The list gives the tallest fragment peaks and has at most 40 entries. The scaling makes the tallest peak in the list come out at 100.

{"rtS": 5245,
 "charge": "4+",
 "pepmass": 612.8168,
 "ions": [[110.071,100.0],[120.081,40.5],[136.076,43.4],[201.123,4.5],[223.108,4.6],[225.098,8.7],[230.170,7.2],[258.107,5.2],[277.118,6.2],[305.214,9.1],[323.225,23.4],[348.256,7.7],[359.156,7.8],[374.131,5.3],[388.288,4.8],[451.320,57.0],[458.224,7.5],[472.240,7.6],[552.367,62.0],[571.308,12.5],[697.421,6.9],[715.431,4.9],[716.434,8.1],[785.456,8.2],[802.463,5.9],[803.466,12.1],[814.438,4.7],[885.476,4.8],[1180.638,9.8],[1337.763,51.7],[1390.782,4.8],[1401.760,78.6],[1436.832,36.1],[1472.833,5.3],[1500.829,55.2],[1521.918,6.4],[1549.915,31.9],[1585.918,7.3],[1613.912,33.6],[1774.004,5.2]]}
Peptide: VTEQLIEAISNGDFESYTK(tmtpro)
Certainty: highly likely
Modifications: a TMTpro tag on K19; Formula: C102[13C]7H171N23[15N]2O38; Protein: Calcium/calmodulin-dependent protein kinase type II subunit alpha (Camk2a, P11275); Protein's organism: Rattus norvegicus
Matched peaks: 120.081 = imm. F, 136.076 = imm. Y, 201.123 = b2, 305.214 = tag ion, 359.156 = internal-TEQ, 374.131 = internal-SNGD, 451.320 = y1, 458.224 = b4, 472.240 = internal-TEQL, 552.367 = y2, 571.308 = b5, 697.421 = y3-H2O, 715.431 = y3, 802.463 = y4

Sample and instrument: organism=Rattus norvegicus. Experimental condition: material: hippocampus; time: aged (70 weeks old at start); tmt mix: ethanol gavage and water gavage rats; fraction: 21. Digest: trypsin. The measurements were made on Q Exactive HF.